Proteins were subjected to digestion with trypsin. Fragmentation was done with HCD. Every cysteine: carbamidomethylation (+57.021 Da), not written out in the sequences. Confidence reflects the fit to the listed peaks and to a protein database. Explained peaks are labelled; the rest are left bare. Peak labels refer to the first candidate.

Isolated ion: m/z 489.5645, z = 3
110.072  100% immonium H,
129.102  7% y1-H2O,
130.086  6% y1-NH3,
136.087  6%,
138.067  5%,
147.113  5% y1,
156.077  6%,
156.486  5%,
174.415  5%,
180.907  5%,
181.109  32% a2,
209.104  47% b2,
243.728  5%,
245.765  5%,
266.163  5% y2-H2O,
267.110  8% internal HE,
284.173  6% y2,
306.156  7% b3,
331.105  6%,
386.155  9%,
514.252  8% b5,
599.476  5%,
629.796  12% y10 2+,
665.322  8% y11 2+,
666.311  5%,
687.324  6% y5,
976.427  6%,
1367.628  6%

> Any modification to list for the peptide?
No, none to report.

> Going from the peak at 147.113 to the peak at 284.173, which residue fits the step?
The match is histidine (H): gap 137.060, residue mass 137.059.

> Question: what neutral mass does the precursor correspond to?
1465.672 Da, the result of (m/z minus 1.00728) times 3.

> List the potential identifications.
* HAPAHHEHHEHK, confident

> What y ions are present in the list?
y1, y2, y5, y10 and y11.

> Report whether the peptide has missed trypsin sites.
It has none.

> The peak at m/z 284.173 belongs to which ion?
m/z 284.173 = y2; the last 2 residues (HK), charge 1+.

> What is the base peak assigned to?
m/z 110.072, ion immonium H, the immonium ion of histidine.